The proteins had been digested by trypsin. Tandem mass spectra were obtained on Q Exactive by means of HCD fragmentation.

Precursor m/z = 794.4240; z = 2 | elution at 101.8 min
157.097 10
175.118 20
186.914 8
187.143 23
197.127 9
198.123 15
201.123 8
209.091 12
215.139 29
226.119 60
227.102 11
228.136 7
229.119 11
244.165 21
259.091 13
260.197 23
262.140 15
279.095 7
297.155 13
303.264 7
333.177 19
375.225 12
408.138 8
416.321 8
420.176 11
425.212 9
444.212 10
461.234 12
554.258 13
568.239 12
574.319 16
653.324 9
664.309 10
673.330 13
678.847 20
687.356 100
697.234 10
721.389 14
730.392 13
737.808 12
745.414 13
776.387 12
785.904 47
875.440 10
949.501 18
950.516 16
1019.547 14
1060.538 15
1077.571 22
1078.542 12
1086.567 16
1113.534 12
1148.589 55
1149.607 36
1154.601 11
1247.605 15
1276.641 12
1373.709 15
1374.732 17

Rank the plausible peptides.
{"LTPQAQEVFLQADK": 0.99}

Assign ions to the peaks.
262.140 [y2] | 333.177 [y3] | 461.234 [y4] | 574.319 [y5] | 721.389 [y6] | 949.501 [y8] | 1148.589 [y10] | 1276.641 [y11] | 1373.709 [y12] | 687.356 [y12^2] | 215.139 [b2] | 444.212 [y4-NH3] | 1060.538 [y9-NH3] | 678.847 [y12-NH3^2] | 197.127 [b2-H2O] | 187.143 [a2] | 785.904 [precursor-NH3^2] | 198.123 [int. PQ-CO] | 201.123 [int. EV-CO] | 226.119 [int. PQ] | 229.119 [int. EV] | 297.155 [int. PQA] | 425.212 [int. PQAQ] | 554.258 [int. PQAQE] | 653.324 [int. PQAQEV]

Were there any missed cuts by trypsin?
No missed cleavages.